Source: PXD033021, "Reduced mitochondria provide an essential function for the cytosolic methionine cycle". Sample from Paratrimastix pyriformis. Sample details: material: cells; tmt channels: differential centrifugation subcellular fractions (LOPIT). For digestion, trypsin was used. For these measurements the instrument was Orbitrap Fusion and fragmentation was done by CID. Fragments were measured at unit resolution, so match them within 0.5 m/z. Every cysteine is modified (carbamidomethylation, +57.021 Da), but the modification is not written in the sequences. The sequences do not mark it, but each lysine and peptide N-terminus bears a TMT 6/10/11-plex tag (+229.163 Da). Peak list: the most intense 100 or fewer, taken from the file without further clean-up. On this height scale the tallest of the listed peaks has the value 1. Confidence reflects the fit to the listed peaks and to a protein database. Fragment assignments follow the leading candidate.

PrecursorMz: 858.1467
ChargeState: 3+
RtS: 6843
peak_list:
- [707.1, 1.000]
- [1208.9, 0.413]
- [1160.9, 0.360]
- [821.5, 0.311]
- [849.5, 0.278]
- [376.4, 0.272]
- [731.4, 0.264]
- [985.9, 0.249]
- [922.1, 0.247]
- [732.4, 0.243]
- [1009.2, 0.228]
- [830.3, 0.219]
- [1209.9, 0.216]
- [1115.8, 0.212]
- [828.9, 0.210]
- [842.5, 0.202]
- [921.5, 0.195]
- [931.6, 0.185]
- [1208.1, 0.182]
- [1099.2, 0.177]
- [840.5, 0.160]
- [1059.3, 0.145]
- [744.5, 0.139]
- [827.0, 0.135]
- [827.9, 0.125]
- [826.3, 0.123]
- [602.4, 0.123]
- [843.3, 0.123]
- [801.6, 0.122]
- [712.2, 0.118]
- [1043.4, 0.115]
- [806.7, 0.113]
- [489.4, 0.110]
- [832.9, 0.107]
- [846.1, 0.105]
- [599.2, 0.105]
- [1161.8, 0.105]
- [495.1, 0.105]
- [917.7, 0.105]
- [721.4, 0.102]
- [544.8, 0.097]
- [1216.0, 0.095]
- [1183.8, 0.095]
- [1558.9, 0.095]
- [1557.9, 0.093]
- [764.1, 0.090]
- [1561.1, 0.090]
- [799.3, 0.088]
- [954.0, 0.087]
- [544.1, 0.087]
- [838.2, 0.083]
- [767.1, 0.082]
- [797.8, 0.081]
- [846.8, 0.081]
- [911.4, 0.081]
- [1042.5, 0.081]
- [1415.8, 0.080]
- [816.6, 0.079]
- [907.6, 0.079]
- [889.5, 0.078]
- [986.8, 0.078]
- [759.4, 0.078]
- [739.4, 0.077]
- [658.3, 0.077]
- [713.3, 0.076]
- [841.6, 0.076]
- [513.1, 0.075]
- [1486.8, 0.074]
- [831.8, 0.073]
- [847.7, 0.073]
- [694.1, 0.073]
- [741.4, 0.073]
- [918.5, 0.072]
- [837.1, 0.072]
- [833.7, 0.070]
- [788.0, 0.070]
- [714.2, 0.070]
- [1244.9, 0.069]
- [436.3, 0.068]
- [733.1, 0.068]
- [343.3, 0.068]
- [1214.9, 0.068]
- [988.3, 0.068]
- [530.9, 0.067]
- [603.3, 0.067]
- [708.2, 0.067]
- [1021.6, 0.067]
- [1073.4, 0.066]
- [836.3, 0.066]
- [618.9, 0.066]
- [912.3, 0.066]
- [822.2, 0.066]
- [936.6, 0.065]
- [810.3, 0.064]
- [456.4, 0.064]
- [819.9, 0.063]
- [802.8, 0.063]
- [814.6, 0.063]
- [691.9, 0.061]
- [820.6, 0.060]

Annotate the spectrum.
  343.3 b1
  376.4 y1
  456.4 b2
  489.4 y2
  602.4 y3
  707.1 b11 2+
  731.4 y4
  744.5 y18 3+
  759.4 b5
  764.1 b12 2+
  816.6 b6
  821.5 y12 2+
  828.9 b13 2+
  846.8 y5
  907.6 y14 2+
  917.7 y6
  918.5 y6 M+1
  921.5 b15 2+
  931.6 b7
  985.9 b16 2+
  1042.5 b17 2+
  1059.3 y17 2+
  1099.2 b18 2+
  1115.8 y18 2+
  1160.9 y8
  1161.8 y8 M+1

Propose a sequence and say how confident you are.
1. LLTTTGDRLPDNEADELIK (prob. 99%)